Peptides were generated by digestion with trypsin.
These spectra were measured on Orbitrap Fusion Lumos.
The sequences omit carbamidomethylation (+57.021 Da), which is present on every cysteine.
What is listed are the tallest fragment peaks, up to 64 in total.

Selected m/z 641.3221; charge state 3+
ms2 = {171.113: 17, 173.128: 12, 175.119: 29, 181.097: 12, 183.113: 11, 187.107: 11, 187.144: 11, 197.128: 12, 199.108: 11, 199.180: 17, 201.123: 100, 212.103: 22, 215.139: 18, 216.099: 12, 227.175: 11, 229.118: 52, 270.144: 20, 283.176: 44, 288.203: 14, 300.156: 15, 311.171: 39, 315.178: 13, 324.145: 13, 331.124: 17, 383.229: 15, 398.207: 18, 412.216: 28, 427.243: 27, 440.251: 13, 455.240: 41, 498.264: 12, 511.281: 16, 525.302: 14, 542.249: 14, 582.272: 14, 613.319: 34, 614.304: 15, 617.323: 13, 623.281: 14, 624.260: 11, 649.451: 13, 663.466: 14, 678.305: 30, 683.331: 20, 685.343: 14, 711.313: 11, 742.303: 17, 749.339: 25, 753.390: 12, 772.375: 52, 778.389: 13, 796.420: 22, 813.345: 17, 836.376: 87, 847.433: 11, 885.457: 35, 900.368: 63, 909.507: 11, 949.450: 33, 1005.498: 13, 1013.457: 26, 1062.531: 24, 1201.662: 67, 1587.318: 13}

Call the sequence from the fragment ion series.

The precursor, m/z 641.3221 with charge state 3+, has neutral mass 1920.944 Da.

y ions read from the C-terminal end; the starting point is water plus a proton (19.018):
y1 175.119: +156.101 = R
y2 288.203: +113.084 = L/I
y4 582.272: +294.069 = tentatively M(+15.99) + M(+15.99)
y5 742.303: +160.031 = C(+57.02)
y6 813.345: +71.042 = A
y7 900.368: +87.023 = S
y8 1013.457: +113.089 = L/I
What is left from the last y ion to MH+: 908.49 = a gap (residues unknown)

b-ion ladder, read starting at the N-terminus, from a single proton (1.007):
b2 229.118: +228.111 = a gap consistent with D + L/I, or E + V, or M + P
b3 300.156: +71.038 = A
b? 683.331: +383.175 = a gap (residues unknown)
b? 796.420: +113.089 = L/I
b? 909.507: +113.087 = L/I

Putting the steps together: <gap 228.111>A<gap 383.175>LLLSAC<gap 294.069>LR. This is not a full sequence. Leu and Ile weigh the same, so both are written L.

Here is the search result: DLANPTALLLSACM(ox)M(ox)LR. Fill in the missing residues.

228.111: DL, 228.111 by calculation
383.175: NPTA, 383.180 by calculation
294.069: M(ox)M(ox), 294.071 by calculation
The whole peptide comes to 1920.947 Da, against 1920.944 measured.

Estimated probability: 99%
Peak annotations: 201.123 (a2); 836.376 (y7-CH4SO); 900.368 (y7); 229.118 (b2); 678.305 (y5-CH4SO); 175.119 (y1); 1013.457 (y8); 749.339 (y6-CH4SO); 796.420 (b8); 683.331 (b7); 270.144 (internal PTA); 742.303 (y5); 813.345 (y6); 383.229 (internal PTAL); 300.156 (b3); 582.272 (y4); 288.203 (y2); 909.507 (b9); 847.433 (y15++)